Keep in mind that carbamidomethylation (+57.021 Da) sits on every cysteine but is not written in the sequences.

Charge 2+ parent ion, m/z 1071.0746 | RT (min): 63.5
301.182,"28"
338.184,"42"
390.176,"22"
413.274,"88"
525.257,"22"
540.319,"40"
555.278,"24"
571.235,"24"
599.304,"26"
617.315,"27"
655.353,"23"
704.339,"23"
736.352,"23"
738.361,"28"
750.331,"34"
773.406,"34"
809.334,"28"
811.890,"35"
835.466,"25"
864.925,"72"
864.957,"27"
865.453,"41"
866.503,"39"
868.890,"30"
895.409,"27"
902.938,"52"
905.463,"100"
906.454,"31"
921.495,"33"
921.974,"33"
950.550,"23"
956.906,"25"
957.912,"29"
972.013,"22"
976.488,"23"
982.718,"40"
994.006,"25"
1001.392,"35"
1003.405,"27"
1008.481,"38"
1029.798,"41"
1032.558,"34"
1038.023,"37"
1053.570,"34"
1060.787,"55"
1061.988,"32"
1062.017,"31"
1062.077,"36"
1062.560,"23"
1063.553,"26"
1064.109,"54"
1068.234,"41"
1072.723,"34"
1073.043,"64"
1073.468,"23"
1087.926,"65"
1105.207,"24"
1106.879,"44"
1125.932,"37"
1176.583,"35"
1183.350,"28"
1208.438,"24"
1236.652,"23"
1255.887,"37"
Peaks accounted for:
338.184: y2
905.463: y7
976.488: y8
1176.583: y10
864.925: y15(2+)
921.495: y16(2+)
413.274: b4
866.503: b8
1062.077: prec-H2O(2+)
1062.560: prec-NH3(2+)
Proposed sequence: SIVLPQDLVAEAPGNIWYR (confidence 90%)
Mods: none; Formula: C99H153N25O28; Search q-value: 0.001; Taxon: Candidatus Lokiarchaeum; Precursor neutral mass: 2140.135 Da; Order not shown by the fragments: S1-V3, P5-L8, A10-E11, P13-W17, Y18-R19

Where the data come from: Sampled organism(s): Candidatus Lokiarchaeum ossiferum. Conditions of this sample: material: formaldehyde-crosslinked cell lysate; treatment: anti-Lokiactin antibody pull-down; extract: immunoprecipitation, on-bead digest. Protease used: trypsin. The experiment used timsTOF HT as its mass spectrometer.